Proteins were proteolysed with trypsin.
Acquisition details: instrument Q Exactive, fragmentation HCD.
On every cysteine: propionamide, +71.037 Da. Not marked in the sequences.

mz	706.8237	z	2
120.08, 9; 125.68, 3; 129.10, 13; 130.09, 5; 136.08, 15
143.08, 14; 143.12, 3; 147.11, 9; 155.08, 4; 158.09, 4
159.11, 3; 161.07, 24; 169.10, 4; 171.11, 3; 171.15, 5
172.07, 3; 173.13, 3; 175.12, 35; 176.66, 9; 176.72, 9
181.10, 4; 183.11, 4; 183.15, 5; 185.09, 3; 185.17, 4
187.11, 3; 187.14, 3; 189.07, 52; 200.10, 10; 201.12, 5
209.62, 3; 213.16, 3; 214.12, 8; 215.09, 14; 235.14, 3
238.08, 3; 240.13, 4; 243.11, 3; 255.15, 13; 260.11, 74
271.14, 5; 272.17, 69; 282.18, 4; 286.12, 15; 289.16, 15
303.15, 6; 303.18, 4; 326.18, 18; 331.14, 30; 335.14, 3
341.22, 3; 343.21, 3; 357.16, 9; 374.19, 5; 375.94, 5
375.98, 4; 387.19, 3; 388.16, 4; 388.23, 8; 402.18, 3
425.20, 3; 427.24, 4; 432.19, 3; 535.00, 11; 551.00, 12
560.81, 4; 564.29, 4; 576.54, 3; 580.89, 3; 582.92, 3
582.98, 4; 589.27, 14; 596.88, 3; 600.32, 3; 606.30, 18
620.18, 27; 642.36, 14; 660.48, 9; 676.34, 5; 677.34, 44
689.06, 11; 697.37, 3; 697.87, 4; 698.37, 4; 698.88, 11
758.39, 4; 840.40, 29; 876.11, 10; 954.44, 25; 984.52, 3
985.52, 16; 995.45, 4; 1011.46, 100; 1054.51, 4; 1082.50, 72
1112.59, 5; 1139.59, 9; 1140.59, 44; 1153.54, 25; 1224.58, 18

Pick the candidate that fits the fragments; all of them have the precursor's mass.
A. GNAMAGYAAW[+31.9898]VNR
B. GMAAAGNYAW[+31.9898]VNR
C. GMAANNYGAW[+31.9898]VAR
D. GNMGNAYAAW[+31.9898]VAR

Final answer: B, GMAAAGNYAW[+31.9898]VNR. Matching b and y ions: 7 for A, 15 for B, 7 for C and 2 for D.

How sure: fairly high, 90%
Fragment assignments:
136.08  immonium Y
143.08  int(AA)
158.09  y1-NH3
161.07  a2
172.07  int(GN)
175.12  y1
189.07  b2
200.10  int(AAG)
214.12  int(VN)
243.11  int(AGN)
260.11  b3
271.14  int(AAAG)
289.16  y2
303.15  a4
331.14  b4
335.14  int(GNY)
374.19  a5
388.23  y3
402.18  b5
432.19  int(W[+31.9898]VN)
589.27  y4-NH3
606.30  y4
677.34  y5
840.40  y6
954.44  y7
1011.46  y8
1082.50  y9
1153.54  y10
1224.58  y11